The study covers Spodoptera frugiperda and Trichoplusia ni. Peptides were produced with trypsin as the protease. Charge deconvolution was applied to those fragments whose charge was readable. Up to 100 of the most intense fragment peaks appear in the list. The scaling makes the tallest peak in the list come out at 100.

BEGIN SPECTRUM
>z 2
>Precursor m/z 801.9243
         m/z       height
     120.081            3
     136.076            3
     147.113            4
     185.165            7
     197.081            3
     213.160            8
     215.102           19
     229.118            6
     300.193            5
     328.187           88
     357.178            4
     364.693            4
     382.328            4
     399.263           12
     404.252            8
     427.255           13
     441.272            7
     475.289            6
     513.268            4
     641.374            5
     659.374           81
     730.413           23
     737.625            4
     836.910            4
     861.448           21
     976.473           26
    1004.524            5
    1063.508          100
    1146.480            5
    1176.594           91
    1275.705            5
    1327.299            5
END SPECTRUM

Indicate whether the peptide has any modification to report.
The answer is no.

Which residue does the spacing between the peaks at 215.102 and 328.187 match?
Observed 113.085, residue mass 113.084, matched to leucine or isoleucine (L/I).

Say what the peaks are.
- 147.113: y1 +K
- 404.252: y4 +TGV
- 475.289: y5 +A
- 659.374: y7 +PS
- 730.413: y8 +A
- 861.448: y9 +M
- 976.473: y10 +D
- 1063.508: y11 +S
- 1176.594: y12 +L
- 215.102: b2 +VD
- 328.187: b3 +L
- 427.255: b4 +V
- 300.193: a3
- 399.263: a4
- 185.165: internal LV-CO
- 213.160: internal LV
- 229.118: internal DL
- 357.178: internal PSAT
- 441.272: internal DLVL
- 513.268: internal PSATGV

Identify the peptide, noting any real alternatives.
VDLVLSDMAPSATGVK, probability 99%

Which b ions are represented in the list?
b2, b3 and b4.

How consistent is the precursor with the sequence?
Theoretical m/z = 801.9240, thus error = +0.4 ppm.

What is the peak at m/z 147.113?
At m/z 147.113 the ion is y1, which denotes the last residue (K), charge 1+.